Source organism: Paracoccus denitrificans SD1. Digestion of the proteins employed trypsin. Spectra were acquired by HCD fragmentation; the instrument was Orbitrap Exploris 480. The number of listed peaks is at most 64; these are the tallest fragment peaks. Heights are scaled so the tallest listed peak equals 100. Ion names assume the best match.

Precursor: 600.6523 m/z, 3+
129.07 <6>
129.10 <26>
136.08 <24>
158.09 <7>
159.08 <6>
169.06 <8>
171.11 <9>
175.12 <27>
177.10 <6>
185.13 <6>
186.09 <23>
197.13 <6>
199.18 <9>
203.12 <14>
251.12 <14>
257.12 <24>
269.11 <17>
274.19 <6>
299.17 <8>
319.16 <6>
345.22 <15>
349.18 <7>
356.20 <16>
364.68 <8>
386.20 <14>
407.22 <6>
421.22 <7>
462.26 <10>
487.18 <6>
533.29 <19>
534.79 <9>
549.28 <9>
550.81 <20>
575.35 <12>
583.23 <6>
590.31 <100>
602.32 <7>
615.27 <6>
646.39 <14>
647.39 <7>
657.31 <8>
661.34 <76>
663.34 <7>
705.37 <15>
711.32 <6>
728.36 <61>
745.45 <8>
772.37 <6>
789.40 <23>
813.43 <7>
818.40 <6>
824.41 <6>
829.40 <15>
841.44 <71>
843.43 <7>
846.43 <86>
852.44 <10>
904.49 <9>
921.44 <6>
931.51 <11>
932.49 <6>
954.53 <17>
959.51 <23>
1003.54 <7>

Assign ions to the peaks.
129.07,internal AG
158.09,y1-NH3
171.11,internal IG
175.12,y1
185.13,internal AL
186.09,internal GQ
257.12,internal GQA
299.17,internal IGQ
345.22,y3
364.68,b7(2+)
421.22,b8(2+)
533.29,y5
590.31,y6
657.31,b6
661.34,y7
711.32,b7-NH3
728.36,b7
772.37,y8-NH3
789.40,y8
824.41,b8-NH3
829.40,y9-NH3
841.44,b8
846.43,y9
954.53,b9
959.51,y10

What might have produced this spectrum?
IKGDDQALIGQAGGMGLR (secure, 98%)

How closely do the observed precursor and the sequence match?
The calculated m/z comes out at 600.6526, for an error of -0.5 ppm.

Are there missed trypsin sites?
Cleavage was missed after K2, for a total of 1.

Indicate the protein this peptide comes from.
peptidoglycan glycosyltransferase (Pden_2033, A1B3N1), residues 557 to 574.